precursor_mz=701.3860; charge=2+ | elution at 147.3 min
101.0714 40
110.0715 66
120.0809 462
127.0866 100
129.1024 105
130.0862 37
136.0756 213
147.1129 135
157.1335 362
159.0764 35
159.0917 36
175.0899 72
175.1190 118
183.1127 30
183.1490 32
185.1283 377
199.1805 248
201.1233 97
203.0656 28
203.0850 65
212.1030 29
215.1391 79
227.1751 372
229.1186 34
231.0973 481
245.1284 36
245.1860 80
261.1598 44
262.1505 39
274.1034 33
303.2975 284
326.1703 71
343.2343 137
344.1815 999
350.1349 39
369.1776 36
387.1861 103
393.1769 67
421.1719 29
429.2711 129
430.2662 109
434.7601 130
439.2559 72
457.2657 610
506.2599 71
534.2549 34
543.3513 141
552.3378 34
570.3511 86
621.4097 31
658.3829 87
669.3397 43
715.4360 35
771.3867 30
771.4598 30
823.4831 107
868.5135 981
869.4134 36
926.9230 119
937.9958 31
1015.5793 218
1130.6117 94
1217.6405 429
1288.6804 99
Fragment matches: 147.1129 -> y1 | 343.2343 -> y3 | 430.2662 -> y4 | 543.3513 -> y5 | 658.3829 -> y6 | 771.4598 -> y7 | 868.5135 -> y8 | 434.7601 -> y8^2+ | 1015.5793 -> y9 | 1130.6117 -> y10 | 1217.6405 -> y11 | 1288.6804 -> y12 | 185.1283 -> b2 | 387.1861 -> b4 | 534.2549 -> b5 | 129.1024 -> y1-18 | 130.0862 -> y1-17 | 369.1776 -> b4-18 | 157.1335 -> a2 | 506.2599 -> a5 | 159.0764 -> internal AS | 183.1127 -> internal LS-18 | 201.1233 -> internal LS | 203.0656 -> internal SD | 229.1186 -> internal LD | 245.1284 -> internal FP | 274.1034 -> internal ASD | 326.1703 -> internal PLD | 350.1349 -> internal SDF | 421.1719 -> internal ASDF | 439.2559 -> internal PLDL | 120.0809 -> immonium F
Likeliest peptide: LASDFPLDLSPVK 0.99
Mods: none; Molecular formula: C65H104N14O20; Precursor mass error: +1.7 ppm; Protein match: Zinc finger protein 462 (Znf462, B1AWL2); Organism: Mus musculus; Measured neutral mass: 1400.757 Da

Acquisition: The origin of the sample is Mus musculus. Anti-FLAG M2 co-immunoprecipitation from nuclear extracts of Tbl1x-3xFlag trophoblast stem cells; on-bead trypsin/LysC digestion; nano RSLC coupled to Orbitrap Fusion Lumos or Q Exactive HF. Recorded for this sample: strain: TSGFP trophoblast stem cell line; material: trophoblast stem cells; genotype: Tbl1x-3xFlag overexpression; treatment: PD0325901; dose: 3 µM; extract: anti-FLAG co-immunoprecipitation of nuclear extract, on-bead digest; method: Q Exactive HF. Digestion protease: trypsin. Fragmentation technique: HCD.